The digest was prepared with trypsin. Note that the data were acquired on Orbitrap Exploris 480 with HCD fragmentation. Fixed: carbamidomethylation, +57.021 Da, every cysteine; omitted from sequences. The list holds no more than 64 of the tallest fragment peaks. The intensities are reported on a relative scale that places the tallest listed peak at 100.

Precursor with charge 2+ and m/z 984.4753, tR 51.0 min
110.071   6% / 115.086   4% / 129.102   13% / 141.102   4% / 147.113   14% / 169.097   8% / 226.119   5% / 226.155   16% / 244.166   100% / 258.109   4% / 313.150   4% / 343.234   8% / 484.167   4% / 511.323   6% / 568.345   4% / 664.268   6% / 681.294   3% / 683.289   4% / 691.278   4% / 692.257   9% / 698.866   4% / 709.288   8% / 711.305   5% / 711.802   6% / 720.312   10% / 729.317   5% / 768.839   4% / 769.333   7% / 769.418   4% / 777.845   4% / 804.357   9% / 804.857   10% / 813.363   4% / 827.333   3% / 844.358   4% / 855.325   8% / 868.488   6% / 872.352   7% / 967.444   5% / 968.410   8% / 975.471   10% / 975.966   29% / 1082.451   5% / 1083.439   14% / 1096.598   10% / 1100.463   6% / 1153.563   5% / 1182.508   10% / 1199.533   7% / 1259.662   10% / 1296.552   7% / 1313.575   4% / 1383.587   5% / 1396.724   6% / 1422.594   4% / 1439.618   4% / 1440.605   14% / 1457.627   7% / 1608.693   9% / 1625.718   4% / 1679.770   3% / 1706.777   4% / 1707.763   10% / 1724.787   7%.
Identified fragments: 147.113 (y1), 244.166 (y2), 343.234 (y3), 511.323 (y5), 568.345 (y6), 769.418 (y8), 868.488 (y9), 1096.598 (y11), 1259.662 (y12), 1396.724 (y13), 698.866 (y13^2), 258.109 (b2), 709.288 (b7), 872.352 (b8), 1100.463 (b10), 1199.533 (b11), 1313.575 (b12), 1457.627 (b14), 729.317 (b14^2), 777.845 (b15^2), 1625.718 (b16), 813.363 (b16^2), 1724.787 (b17), 129.102 (y1-H2O), 226.155 (y2-H2O), 484.167 (b5-NH3), 691.278 (b7-H2O), 692.257 (b7-NH3), 855.325 (b8-NH3), 968.410 (b9-NH3), 1082.451 (b10-H2O), 1083.439 (b10-NH3), 1182.508 (b11-NH3), 1296.552 (b12-NH3), 1383.587 (b13-NH3), 1439.618 (b14-H2O), 1440.605 (b14-NH3), 720.312 (b14-H2O^2), 768.839 (b15-H2O^2), 769.333 (b15-NH3^2), 1608.693 (b16-NH3), 804.357 (b16-H2O^2), 1706.777 (b17-H2O), 1707.763 (b17-NH3), 681.294 (a7), 844.358 (a8), 975.471 (precursor-H2O^2), 975.966 (precursor-NH3^2), 141.102 (int PA-CO), 169.097 (int PA), 226.119 (int GPA), 313.150 (int SGPA), 110.071 (H immonium), 804.857 (b16-H2O^2 iso1)
Peptide: QEEGGAHYLDVNSGPAVPK (99%)
Mods: none
Molecular formula: C85H130N24O30
Calculated monoisotopic mass: 1966.9385 Da
Intensity explained: 92%
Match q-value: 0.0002
Neutral mass: 1966.936 Da